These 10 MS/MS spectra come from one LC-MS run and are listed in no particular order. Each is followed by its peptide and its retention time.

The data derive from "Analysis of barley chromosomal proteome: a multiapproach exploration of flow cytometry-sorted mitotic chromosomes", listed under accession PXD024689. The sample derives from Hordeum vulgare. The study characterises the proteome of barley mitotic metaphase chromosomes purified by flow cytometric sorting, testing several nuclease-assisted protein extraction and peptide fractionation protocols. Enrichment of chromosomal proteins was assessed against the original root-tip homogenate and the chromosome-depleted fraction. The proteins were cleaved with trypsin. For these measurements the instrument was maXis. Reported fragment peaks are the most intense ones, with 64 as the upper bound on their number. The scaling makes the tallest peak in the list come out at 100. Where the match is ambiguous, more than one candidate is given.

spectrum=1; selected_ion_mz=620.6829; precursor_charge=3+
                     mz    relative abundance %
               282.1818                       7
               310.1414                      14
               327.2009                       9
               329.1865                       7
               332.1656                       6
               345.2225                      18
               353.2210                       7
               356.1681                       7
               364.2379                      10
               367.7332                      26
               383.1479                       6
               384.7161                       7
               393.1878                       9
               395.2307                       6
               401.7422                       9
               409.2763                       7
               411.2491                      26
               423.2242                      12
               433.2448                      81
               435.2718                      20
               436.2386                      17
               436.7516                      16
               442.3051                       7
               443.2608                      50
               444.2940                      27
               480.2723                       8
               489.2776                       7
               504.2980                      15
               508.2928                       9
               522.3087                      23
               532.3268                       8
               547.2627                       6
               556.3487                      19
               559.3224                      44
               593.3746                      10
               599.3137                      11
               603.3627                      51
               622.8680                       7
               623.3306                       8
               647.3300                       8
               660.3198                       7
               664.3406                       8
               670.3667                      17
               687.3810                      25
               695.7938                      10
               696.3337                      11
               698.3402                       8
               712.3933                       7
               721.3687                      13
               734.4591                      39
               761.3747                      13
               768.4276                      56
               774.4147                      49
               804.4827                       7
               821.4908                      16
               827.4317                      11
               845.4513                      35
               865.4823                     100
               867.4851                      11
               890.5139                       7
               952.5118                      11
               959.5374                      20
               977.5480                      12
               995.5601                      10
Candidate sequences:
* HILASVISSSPPDIPQAK (prob. 99%)
Fragment ions: y4+ at 443.2608 | y5+ at 556.3487 | y7+ at 768.4276 | y7++ at 384.7161 | y8+ at 865.4823 | y8++ at 433.2448 | y9+ at 952.5118 | b3+ at 364.2379 | b4+ at 435.2718 | b5+ at 522.3087 | b7+ at 734.4591 | b7++ at 367.7332 | b8+ at 821.4908 | b8++ at 411.2491 | b10+ at 995.5601 | y3-NH3+ at 329.1865 | b5-H2O+ at 504.2980 | b6-H2O+ at 603.3627 | b9-H2O+ at 890.5139 | b10-H2O+ at 977.5480 | b10-H2O++ at 489.2776 | internal PPD at 310.1414 | internal PPDI at 423.2242
tR = 40.9 min

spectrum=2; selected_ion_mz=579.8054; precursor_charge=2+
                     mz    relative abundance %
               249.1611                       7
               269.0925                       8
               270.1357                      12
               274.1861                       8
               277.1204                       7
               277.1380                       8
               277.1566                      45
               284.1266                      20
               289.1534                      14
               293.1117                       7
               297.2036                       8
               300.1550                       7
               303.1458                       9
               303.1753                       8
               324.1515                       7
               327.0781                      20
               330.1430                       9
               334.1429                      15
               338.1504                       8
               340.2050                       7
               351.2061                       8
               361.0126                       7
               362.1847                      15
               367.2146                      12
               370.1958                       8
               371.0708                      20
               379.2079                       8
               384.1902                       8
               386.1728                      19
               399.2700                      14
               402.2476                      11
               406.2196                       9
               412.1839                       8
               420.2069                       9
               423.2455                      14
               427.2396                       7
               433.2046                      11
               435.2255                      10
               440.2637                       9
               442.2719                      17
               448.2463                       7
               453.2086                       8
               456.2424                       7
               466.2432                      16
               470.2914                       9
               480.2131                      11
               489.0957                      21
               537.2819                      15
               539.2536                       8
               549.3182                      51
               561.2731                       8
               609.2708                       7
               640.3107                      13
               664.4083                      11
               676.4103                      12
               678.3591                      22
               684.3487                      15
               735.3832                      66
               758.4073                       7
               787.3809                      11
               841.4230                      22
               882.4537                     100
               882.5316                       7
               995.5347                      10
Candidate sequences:
* YLFGEFQVR (prob. 99%)
Fragment ions: y2+ at 274.1861 | y3+ at 402.2476 | y4+ at 549.3182 | y5+ at 678.3591 | y6+ at 735.3832 | y7+ at 882.4537 | y8+ at 995.5347 | b2+ at 277.1566 | b3-H2O+ at 406.2196 | a2+ at 249.1611 | internal FGE at 334.1429
tR = 49.8 min

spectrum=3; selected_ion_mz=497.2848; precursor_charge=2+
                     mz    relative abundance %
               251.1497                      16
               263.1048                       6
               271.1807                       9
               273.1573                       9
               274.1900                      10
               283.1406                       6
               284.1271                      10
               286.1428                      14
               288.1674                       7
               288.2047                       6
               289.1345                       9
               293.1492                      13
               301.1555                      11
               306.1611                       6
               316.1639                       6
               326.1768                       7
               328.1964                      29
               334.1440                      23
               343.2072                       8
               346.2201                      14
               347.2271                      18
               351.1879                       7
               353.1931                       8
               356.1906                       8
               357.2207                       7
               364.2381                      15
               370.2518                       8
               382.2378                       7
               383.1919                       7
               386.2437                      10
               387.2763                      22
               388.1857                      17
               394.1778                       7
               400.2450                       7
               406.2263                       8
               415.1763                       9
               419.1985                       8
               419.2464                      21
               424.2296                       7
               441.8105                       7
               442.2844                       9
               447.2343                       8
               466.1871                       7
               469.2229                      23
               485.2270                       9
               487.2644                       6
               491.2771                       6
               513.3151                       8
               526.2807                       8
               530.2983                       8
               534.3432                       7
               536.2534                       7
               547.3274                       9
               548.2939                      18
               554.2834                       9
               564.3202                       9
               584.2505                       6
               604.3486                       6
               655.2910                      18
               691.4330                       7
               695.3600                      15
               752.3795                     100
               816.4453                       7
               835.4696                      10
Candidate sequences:
* LKGFEMIR (prob. 99%)
Fragment ions: y2+ at 288.2047 | y3+ at 419.2464 | y4+ at 548.2939 | y5+ at 695.3600 | y6+ at 752.3795 | b5++ at 288.1674 | y2-NH3+ at 271.1807 | internal GFE at 334.1440
tR = 29.6 min

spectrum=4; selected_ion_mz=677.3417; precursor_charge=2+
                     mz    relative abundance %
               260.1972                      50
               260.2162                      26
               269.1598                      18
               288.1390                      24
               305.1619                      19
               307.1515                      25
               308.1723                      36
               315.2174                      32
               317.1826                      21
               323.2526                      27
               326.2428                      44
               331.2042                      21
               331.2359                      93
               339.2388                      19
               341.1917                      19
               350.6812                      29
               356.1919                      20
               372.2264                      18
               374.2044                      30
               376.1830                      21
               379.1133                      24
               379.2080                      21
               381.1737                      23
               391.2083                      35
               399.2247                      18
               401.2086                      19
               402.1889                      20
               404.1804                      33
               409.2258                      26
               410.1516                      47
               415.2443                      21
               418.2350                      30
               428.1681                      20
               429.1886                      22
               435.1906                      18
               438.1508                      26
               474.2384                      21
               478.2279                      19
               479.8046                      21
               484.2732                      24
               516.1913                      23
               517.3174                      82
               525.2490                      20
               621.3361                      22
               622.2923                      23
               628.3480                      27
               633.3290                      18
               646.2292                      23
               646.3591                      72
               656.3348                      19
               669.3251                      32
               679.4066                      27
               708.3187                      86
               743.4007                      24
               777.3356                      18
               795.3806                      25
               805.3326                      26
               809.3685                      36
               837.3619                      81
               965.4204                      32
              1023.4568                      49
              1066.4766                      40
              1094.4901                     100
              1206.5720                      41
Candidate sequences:
* FASMRDEWAIK (prob. 95%)
* FASRMDEWAIK (prob. 5%)
The order of two neighbouring residues is in doubt.
Fragment ions (top candidate): y2+ at 260.1972 | y3+ at 331.2359 | y4+ at 517.3174 | y5+ at 646.3591 | b6+ at 708.3187 | b7+ at 837.3619 | b9+ at 1094.4901 | y5-H2O+ at 628.3480 | b3-H2O+ at 288.1390 | a7+ at 809.3685
tR = 35.8 min

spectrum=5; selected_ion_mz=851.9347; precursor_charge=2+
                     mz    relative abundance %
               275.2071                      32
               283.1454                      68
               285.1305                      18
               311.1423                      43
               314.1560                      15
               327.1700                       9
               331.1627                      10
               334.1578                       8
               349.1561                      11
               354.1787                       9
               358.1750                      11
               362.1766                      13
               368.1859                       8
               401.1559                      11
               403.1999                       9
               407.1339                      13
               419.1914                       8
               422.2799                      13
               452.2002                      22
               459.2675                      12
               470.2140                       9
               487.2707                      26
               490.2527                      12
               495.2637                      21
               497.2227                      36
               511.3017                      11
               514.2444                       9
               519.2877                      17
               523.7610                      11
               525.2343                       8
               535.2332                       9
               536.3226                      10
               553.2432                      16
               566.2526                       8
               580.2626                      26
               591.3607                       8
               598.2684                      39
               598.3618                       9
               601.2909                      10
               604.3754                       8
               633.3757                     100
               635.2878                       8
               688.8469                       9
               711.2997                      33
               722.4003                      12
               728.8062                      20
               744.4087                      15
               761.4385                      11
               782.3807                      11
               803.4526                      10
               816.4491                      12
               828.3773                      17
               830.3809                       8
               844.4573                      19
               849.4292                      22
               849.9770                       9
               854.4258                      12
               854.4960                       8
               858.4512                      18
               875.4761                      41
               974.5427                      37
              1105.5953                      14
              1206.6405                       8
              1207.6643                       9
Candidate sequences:
* YFWTMVNQPNFKK (prob. 99%)
Fragment ions: y2+ at 275.2071 | y3+ at 422.2799 | y4+ at 536.3226 | y5+ at 633.3757 | y6+ at 761.4385 | y7+ at 875.4761 | y8+ at 974.5427 | y9+ at 1105.5953 | y10+ at 1206.6405 | b2+ at 311.1423 | b3+ at 497.2227 | b4+ at 598.2684 | b6+ at 828.3773 | y4-NH3+ at 519.2877 | y6-NH3+ at 744.4087 | y7-NH3+ at 858.4512 | b4-H2O+ at 580.2626 | b5-H2O+ at 711.2997 | a2+ at 283.1454 | internal FW at 334.1578 | internal PNFK at 487.2707
tR = 47.4 min

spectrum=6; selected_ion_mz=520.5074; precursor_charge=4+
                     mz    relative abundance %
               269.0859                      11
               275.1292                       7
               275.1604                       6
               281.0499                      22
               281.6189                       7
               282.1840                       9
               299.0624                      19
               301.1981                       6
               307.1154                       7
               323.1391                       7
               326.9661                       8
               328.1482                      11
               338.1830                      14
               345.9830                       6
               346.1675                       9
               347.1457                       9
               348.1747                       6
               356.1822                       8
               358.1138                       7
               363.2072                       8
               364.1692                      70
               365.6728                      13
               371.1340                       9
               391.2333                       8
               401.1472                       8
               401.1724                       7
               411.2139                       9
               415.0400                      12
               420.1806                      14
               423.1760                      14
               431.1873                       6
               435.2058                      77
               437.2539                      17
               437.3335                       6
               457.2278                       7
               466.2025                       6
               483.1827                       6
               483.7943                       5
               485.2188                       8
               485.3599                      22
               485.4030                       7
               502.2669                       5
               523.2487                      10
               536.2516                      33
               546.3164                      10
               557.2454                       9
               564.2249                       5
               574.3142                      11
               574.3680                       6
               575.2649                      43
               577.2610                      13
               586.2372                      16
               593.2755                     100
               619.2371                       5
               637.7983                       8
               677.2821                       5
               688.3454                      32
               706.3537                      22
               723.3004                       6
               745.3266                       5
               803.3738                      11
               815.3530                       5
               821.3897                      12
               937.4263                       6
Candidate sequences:
* VTVHHYHGNNVDLGTAC[Carbamidomethyl]GK (prob. 99%)
Fragment ions: y3+ at 364.1692 | y4+ at 435.2058 | y5+ at 536.2516 | y6+ at 593.2755 | y7+ at 706.3537 | y8+ at 821.3897 | b4+ at 437.2539 | b5+ at 574.3142 | b9++ at 523.2487 | y3-NH3+ at 347.1457 | y6-H2O+ at 575.2649 | y7-H2O+ at 688.3454 | y8-H2O+ at 803.3738 | b3-H2O+ at 282.1840 | b8-H2O++ at 457.2278 | a5+ at 546.3164 | internal HH at 275.1292 | internal TVH at 338.1830 | internal HGNN at 423.1760
tR = 7.4 min

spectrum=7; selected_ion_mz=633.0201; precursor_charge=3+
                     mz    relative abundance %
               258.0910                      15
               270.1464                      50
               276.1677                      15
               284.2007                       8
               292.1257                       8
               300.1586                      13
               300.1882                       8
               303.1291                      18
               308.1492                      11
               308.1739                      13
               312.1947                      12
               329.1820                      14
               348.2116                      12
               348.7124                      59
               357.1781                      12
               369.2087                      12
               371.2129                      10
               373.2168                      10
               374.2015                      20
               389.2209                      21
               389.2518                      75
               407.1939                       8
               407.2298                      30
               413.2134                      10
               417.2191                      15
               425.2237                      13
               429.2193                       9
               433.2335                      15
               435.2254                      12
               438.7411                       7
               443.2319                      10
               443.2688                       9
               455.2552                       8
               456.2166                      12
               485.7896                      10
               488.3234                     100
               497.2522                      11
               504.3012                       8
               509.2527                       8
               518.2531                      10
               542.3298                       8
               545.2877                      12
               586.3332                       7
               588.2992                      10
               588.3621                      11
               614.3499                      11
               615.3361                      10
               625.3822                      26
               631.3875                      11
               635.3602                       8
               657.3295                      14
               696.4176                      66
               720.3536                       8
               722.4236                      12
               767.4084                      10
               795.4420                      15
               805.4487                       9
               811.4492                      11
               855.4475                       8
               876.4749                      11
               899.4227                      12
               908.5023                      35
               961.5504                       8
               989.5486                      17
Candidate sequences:
* LSSFGLDRIPDAHVLTR (prob. 99%)
Fragment ions: y2+ at 276.1677 | y3+ at 389.2518 | y4+ at 488.3234 | y5+ at 625.3822 | y6+ at 696.4176 | y6++ at 348.7124 | y7+ at 811.4492 | y8+ at 908.5023 | y14++ at 805.4487 | b4+ at 435.2254 | b7+ at 720.3536 | b8+ at 876.4749 | b8++ at 438.7411 | b9+ at 989.5486 | b3-H2O+ at 270.1464 | b4-H2O+ at 417.2191 | a4+ at 407.2298 | a9+ at 961.5504 | internal AHV at 308.1739
tR = 45.5 min

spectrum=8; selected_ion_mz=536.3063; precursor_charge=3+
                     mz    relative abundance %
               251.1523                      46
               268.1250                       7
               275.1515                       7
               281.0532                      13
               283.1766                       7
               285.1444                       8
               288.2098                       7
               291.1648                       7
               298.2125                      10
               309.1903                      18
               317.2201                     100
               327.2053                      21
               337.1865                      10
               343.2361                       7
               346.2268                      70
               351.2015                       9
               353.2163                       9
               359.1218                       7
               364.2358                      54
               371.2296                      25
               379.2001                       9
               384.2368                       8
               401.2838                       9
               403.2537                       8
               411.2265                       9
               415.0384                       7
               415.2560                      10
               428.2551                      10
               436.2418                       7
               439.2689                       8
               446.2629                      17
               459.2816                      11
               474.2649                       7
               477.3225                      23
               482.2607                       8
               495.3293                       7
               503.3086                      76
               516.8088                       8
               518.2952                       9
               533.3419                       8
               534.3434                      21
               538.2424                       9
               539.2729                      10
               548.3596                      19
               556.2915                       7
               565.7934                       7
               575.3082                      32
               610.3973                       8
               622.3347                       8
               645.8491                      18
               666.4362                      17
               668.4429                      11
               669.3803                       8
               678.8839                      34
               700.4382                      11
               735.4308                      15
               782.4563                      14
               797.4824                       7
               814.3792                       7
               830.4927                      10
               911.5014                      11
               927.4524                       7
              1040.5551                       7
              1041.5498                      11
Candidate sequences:
* HLLLAVRNDEELGK (prob. 99%)
Fragment ions: y3+ at 317.2201 | y4+ at 446.2629 | y5+ at 575.3082 | y10++ at 565.7934 | y11++ at 622.3347 | y12++ at 678.8839 | y13++ at 735.4308 | b2+ at 251.1523 | b3+ at 364.2358 | b4+ at 477.3225 | b5+ at 548.3596 | b9++ at 516.8088 | b11++ at 645.8491 | y4-H2O+ at 428.2551 | y9-H2O+ at 1041.5498 | b3-H2O+ at 346.2268 | internal LLA at 298.2125 | internal NDE at 359.1218
tR = 27.4 min

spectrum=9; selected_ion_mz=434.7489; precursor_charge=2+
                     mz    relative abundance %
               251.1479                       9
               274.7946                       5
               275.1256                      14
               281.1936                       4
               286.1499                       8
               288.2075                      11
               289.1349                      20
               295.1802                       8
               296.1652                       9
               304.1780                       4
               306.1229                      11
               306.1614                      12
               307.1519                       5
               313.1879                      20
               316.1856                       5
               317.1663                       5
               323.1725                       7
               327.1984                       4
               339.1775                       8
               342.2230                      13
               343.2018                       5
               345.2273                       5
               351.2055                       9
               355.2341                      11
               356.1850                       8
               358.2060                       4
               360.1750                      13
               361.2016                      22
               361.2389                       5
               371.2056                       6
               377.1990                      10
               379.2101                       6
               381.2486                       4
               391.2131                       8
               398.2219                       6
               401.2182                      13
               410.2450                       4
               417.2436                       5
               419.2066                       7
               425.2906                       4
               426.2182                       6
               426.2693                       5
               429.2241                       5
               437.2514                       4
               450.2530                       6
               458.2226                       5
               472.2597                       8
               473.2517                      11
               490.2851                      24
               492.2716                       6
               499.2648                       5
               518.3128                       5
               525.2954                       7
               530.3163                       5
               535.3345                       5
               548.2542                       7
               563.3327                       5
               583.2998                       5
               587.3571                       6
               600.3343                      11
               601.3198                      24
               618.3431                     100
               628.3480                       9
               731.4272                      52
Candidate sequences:
* HIQLAMR (prob. 99%)
Fragment ions: y2+ at 306.1614 | y3+ at 377.1990 | y4+ at 490.2851 | y5+ at 618.3431 | y6+ at 731.4272 | b3+ at 379.2101 | b5+ at 563.3327 | y2-NH3+ at 289.1349 | y3-NH3+ at 360.1750 | y4-NH3+ at 473.2517 | y5-NH3+ at 601.3198 | b3-H2O+ at 361.2016 | b6-NH3++ at 339.1775 | a5+ at 535.3345 | internal QLA at 313.1879 | internal IQL at 355.2341
tR = 13.2 min

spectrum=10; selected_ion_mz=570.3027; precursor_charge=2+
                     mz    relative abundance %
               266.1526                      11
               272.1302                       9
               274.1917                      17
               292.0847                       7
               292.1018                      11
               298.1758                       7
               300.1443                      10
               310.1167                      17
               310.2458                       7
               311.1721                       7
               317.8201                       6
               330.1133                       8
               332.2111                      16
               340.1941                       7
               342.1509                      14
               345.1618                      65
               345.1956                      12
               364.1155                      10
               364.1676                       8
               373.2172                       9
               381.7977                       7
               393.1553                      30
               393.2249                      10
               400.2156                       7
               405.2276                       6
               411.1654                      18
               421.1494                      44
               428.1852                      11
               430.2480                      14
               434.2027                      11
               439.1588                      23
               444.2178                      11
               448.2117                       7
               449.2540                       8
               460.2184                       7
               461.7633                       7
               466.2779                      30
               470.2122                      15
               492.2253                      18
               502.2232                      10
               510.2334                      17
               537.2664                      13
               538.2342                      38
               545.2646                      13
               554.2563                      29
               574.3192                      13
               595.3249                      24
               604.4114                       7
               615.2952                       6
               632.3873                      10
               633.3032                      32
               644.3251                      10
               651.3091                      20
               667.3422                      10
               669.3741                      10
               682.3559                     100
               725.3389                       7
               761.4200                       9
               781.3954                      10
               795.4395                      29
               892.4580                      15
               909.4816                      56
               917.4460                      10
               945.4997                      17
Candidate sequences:
* VMNLSEYRK (prob. 99%)
Fragment ions: y3+ at 466.2779 | y4+ at 595.3249 | y5+ at 682.3559 | y6+ at 795.4395 | y7+ at 909.4816 | b3+ at 345.1618 | y3-NH3+ at 449.2540 | y7-NH3+ at 892.4580
tR = 13.9 min